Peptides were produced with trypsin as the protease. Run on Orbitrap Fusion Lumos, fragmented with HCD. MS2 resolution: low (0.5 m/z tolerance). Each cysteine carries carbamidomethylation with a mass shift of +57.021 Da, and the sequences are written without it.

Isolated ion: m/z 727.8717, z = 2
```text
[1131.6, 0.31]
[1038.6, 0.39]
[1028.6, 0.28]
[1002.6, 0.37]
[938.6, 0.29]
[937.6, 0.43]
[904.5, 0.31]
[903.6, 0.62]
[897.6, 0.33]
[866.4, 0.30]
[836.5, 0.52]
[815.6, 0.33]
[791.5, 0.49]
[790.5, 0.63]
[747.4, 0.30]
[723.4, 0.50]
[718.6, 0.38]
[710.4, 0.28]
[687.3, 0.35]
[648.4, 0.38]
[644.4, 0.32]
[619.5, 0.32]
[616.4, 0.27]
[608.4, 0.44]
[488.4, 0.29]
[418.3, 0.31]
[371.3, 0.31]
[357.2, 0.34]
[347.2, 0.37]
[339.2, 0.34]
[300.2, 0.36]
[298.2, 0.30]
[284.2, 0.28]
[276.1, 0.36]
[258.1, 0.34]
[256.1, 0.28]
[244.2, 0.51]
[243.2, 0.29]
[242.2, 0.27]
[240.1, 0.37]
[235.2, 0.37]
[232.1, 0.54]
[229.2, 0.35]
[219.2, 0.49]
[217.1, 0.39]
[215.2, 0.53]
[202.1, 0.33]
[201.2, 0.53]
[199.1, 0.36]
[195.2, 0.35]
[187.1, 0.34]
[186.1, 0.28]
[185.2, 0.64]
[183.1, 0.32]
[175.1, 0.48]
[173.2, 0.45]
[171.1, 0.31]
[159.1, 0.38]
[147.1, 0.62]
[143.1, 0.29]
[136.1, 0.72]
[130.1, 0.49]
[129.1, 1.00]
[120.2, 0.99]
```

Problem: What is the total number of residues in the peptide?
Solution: The peptide has 13 residues.

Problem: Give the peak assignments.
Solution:
- y(1) +K, 147.1
- y(5), 608.4
- y(6) +D, 723.4
- y(7) +L, 836.5
- y(8) +T, 937.6
- y(9) +T, 1038.6
- b(2) +IS, 201.2
- y(1)-H2O, 129.1
- y(2)-H2O, 242.2
- y(2)-NH3, 243.2
- b(2)-H2O, 183.1
- b(3)-H2O, 284.2
- a(2), 173.2
- imm. F, 120.2
- y(8) 13C, 938.6

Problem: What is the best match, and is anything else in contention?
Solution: ISTDTTLDSFNIK, confident, 99%

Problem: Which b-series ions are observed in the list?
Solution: b2.

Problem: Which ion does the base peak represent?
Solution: The peak at m/z 129.1 is assigned to y(1)-H2O, which represents the last residue (K), charge 1+ after loss of water.

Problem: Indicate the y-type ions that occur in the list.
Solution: y1, y5, y6, y7, y8 and y9.